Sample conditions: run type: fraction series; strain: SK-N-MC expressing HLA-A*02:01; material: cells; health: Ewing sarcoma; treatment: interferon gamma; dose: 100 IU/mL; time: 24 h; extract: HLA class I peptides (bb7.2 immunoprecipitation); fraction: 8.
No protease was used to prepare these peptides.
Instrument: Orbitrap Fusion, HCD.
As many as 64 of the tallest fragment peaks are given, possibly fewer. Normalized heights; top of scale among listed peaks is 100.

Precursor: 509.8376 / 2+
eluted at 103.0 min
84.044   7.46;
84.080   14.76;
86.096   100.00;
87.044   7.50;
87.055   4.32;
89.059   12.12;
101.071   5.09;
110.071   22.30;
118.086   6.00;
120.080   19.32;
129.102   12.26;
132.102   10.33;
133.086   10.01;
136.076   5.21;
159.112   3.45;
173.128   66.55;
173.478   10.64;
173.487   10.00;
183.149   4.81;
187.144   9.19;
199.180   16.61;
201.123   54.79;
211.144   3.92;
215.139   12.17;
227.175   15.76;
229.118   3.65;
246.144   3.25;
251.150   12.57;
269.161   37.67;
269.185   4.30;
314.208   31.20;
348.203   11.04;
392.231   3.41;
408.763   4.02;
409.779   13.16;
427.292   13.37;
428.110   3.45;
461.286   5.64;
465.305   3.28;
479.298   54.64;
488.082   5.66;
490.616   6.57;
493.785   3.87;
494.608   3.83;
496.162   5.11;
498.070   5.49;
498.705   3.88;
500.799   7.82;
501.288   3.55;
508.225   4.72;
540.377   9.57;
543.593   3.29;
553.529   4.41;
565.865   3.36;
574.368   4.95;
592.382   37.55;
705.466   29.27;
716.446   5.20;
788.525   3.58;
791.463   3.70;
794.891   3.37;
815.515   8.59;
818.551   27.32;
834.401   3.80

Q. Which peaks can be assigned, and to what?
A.
* 86.096 = L/I immonium
* 110.071 = H immonium
* 132.102 = y1+
* 173.128 = a2+
* 183.149 = int IP-CO
* 199.180 = int LL-CO
* 201.123 = b2+
* 211.144 = int IP
* 227.175 = int LL
* 251.150 = y2-H2O+
* 269.161 = y2+
* 314.208 = b3+
* 348.203 = int PIH
* 409.779 = y7++
* 427.292 = b4+
* 461.286 = y4-H2O+
* 479.298 = y4+
* 540.377 = b5+
* 592.382 = y5+
* 705.466 = y6+
* 818.551 = y7+

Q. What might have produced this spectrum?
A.
1. SLLLIPIHL, 0.99

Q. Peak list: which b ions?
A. b2, b3, b4 and b5.

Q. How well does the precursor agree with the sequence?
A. By calculation the m/z is 509.8366, which means an error of +2.0 ppm.